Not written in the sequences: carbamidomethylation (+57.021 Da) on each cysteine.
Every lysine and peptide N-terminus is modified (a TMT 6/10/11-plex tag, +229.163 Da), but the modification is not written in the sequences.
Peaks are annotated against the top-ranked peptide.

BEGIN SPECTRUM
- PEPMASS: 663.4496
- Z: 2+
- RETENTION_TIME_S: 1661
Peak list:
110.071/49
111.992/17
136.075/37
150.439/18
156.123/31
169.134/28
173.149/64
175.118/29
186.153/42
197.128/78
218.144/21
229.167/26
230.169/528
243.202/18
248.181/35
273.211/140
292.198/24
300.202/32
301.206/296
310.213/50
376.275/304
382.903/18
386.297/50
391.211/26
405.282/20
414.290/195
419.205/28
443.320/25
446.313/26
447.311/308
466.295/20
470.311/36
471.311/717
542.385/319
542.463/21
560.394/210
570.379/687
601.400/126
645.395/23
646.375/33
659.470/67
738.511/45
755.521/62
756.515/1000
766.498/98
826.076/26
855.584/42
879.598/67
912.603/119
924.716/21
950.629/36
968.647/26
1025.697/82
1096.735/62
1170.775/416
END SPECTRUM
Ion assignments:
* 376.275 = y1
* 447.311 = y2
* 560.394 = y3
* 756.515 = y5
* 855.584 = y6
* 912.603 = y7
* 1025.697 = y8
* 301.206 = b1
* 414.290 = b2
* 471.311 = b3
* 570.379 = b4
* 766.498 = b6
* 950.629 = b8
* 542.385 = y3-H2O
* 273.211 = a1
* 386.297 = a2
* 443.320 = a3
* 169.134 = int(VP-CO)
* 197.128 = int(VP)
* 310.213 = int(PVI)
* 230.169 = cleaved tag
Peptide: ALGVPVIAK
ID confidence: 99%
Modifications: only the fixed ones; Molecular formula: C57[13C]8H114N12[15N]2O14; Calculated mass: 1324.8848 Da; Intensity explained: 77%; Neutral mass: 1324.885 Da; Order not shown by the fragments: P5-V6

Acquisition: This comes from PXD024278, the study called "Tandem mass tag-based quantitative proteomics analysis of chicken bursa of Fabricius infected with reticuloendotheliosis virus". Organism: Gallus gallus. The sample: strain: specific-pathogen-free chicken; material: bursa of Fabricius; fraction: 5. Protease used: trypsin. The instrument in this experiment was Q Exactive Plus; ions were fragmented by HCD.